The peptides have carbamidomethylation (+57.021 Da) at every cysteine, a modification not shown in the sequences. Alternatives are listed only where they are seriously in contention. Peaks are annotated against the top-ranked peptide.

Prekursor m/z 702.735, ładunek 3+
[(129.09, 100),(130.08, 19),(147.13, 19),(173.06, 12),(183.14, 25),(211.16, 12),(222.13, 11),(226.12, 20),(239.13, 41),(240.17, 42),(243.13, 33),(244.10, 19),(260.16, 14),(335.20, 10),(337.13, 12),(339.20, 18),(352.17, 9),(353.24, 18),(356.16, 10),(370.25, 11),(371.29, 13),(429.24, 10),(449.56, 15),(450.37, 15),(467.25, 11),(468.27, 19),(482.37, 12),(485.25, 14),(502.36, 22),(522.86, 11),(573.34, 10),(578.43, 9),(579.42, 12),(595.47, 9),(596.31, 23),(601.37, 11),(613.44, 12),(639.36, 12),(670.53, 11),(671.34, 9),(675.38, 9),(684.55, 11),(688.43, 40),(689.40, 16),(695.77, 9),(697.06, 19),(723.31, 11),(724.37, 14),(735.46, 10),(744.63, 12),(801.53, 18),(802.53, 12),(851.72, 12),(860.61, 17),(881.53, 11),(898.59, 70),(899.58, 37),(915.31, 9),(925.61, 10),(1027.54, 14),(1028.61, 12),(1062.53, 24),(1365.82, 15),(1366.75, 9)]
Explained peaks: 129.09 [b2^2 or y1-H2O] | 898.59 [y8] | 240.17 [b2-NH3] | 239.13 [b2-H2O] | 688.43 [y6] | 899.58 [y8 13C] | 502.36 [y4] | 147.13 [y1] | 697.06 [parent-H2O^3] | 353.24 [b3-NH3] | 801.53 [y7] | 689.40 [y6 13C] | 1365.82 [y12] | 260.16 [y2] | 1027.54 [y9] | 371.29 [y3-NH3 or b6^2] | 744.63 [b13-H2O^2] | 802.53 [y7 13C] | 613.44 [b5] | 370.25 [b3] | 881.53 [y8-NH3] | 601.37 [y5] | 925.61 [y16^2] | 578.43 [y10^2] | 1366.75 [y12 13C]
Candidate: QKIENKPLQEPLSVNQIK - very high, 99%
Chemical formula: C93H160N26O29 | Calculated monoisotopic mass: 2105.1845 Da | Matched intensity: 52% | Bond coverage: 13 of 17 | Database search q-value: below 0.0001 | Protein: Zinc finger E-box-binding homeobox 1 (Zeb1, Q64318) | Protein's organism: Mus musculus | Residues whose order the peaks leave open: Q1-K2, E4-N5, P7-L8, N15-Q16

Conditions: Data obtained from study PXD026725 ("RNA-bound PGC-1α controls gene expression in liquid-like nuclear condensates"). Sample source (organism): Mus musculus. The digestion used trypsin. The fragment scans are low resolution (about ±0.5 m/z).